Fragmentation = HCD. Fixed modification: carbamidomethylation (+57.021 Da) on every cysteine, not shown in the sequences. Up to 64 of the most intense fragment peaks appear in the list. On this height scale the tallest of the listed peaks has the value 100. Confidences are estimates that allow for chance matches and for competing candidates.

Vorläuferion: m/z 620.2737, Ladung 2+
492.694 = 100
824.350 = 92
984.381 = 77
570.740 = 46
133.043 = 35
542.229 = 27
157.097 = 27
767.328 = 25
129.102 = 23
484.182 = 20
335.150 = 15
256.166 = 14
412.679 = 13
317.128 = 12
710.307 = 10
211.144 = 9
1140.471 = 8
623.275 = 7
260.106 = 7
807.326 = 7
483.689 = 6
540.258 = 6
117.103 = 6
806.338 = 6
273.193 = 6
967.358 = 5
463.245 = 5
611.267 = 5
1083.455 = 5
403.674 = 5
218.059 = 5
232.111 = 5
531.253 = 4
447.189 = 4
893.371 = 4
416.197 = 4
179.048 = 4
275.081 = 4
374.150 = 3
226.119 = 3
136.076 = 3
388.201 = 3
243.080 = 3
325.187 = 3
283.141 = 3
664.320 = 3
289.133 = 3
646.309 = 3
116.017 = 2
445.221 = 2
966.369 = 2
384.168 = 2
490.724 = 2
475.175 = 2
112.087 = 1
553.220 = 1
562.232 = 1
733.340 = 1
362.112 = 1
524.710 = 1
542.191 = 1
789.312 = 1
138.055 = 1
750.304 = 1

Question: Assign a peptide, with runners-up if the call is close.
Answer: VGVCGGSCKRC
Confidence: very strong

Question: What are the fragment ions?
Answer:
y8++: 492.69
y7: 824.35
y8: 984.38
y10++: 570.74
immonium C(cam): 133.04
y9++: 542.23
b2: 157.10
y6: 767.33
a2: 129.10
y8-NH3++: 484.18
y2: 335.15
b3: 256.17
y7++: 412.68
int GVC: 317.13
y5: 710.31
y10: 1140.47
y4: 623.28
int VC: 260.11
y7-NH3: 807.33
y8-H2O++: 483.69
y7-H2O: 806.34
y8-NH3: 967.36
y3: 463.25
p-H2O++: 611.27
y9: 1083.46
y7-H2O++: 403.67
int CG: 218.06
int VC-CO: 232.11
b10++: 531.25
b4: 416.20
y1: 179.05
int CGG: 275.08
int GVCG: 374.15
a4: 388.20
int CK: 289.13
y8-H2O: 966.37
y6++: 384.17
immonium R-NH3: 112.09
int CGGS: 362.11
y6-NH3: 750.30